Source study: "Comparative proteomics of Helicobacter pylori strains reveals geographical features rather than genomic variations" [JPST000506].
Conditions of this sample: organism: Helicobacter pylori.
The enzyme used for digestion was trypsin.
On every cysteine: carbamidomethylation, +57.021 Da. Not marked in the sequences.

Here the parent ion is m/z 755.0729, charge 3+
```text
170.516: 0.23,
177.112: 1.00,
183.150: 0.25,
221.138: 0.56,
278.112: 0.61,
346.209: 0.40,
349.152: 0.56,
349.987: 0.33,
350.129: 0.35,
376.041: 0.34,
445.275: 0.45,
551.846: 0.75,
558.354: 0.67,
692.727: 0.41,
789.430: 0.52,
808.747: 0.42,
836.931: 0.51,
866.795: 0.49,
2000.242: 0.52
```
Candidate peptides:
1) YDAQIVSVDSMAQALLLVAQK - weak
Precursor neutral mass: 2262.197 Da
Assignments: y3+ 346.209 | b3+ 350.129 | y4+ 445.275 | y5+ 558.354